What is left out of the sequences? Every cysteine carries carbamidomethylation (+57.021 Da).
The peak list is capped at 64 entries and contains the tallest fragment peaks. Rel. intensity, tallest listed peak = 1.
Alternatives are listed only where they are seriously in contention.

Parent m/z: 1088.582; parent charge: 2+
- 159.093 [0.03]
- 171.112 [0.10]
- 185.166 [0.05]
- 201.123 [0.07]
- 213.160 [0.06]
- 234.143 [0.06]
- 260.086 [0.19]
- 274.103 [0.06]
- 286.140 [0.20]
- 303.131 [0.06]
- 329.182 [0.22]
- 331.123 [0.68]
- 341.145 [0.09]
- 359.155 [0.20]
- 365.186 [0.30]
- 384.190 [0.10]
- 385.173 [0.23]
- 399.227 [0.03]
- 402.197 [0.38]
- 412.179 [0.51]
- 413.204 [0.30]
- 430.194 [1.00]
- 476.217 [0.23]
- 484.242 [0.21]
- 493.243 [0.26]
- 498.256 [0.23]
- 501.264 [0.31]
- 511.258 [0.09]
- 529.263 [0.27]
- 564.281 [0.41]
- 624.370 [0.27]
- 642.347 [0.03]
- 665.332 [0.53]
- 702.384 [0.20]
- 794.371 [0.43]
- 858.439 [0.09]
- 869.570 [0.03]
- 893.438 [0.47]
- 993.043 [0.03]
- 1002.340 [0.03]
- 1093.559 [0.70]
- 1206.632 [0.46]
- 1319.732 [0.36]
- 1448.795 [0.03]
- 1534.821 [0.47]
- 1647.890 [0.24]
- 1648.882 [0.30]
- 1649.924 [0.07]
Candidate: VGSDAVLSQIISLVETAQMSK - 99%
Modified residues: none | Formula: C93H162N24O33S | Share of listed intensity explained: 84% | Backbone bonds with an ion: 14 of 20 | Precursor neutral mass: 2175.149 Da
Matched peaks: y2 (234.143); y3 (365.186); y4 (493.243); y5 (564.281); y6 (665.332); y7 (794.371); y8 (893.438); y10 (1093.559); y11 (1206.632); y12 (1319.732); y14 (1534.821); y15 (1647.890); b4 (359.155); b5 (430.194); b6 (529.263); b7 (642.347); y4-NH3 (476.217); b4-H2O (341.145); b5-H2O (412.179); b6-H2O (511.258); a5 (402.197); a6 (501.264); internal-AV (171.112); internal-VL-CO (185.166); internal-LS (201.123); internal-VL (213.160); internal-GSD (260.086); internal-SDA (274.103); internal-DAV (286.140); internal-LSQ (329.182); internal-GSDA (331.123); internal-DAVL (399.227); y15 isotope (1648.882)

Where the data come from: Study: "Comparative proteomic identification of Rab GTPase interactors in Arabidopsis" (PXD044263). Species of origin: Arabidopsis thaliana. Proteins were cut into peptides with trypsin. Acquired on Q Exactive.